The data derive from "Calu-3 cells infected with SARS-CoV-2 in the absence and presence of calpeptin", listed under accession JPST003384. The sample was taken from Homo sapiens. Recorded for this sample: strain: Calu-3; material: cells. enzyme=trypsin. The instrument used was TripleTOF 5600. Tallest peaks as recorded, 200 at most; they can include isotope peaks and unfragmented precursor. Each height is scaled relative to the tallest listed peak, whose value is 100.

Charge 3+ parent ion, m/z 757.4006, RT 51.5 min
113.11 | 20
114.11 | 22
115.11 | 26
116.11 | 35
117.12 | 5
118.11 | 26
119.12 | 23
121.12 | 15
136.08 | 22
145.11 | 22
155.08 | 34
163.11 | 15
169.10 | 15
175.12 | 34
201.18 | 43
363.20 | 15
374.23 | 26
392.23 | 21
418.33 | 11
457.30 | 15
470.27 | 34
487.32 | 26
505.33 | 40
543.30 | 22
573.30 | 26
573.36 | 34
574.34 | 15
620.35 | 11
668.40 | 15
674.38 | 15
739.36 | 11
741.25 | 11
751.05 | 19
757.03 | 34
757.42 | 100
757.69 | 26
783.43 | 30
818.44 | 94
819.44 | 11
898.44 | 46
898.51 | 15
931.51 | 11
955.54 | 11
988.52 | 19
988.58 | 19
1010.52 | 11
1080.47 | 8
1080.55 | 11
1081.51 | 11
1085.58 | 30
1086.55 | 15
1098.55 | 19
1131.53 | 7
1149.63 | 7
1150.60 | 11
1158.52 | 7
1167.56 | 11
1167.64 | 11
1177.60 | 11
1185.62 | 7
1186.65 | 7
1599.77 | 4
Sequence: [iTRAQ8plex]-SIYDDISSPGLGSTPLTSR
ID confidence: 0.99
Mods: an iTRAQ 8-plex tag on the N-terminus | Molecular formula: C91[13C]7H160N25[15N]O35 | Monoisotopic mass: 2269.1745 Da | Mass error: +2.4 ppm | From protein: Nucleoporin NUP35 (NUP35, Q8NFH5) | Residues the ladder does not order: S1-I2, I6-S7, P9-G10, G12-S13, T14-L16, T17-S18
Fragment ions:
y1: 175.12
y3: 363.20
y6: 674.38
y8: 818.44
y9: 931.51
y11: 1085.58
y11 2+: 543.30
b2: 505.33
b3: 668.40
b4: 783.43
b5: 898.44
b7: 1098.55
b2-H2O: 487.32
b7-H2O: 1080.55
b8-H2O: 1167.56
int. PG: 155.08
imm Y: 136.08
reporter ion: 113.11
reporter ion: 114.11
reporter ion: 115.11
reporter ion: 116.11
reporter ion: 117.12
reporter ion: 118.11
reporter ion: 119.12
reporter ion: 121.12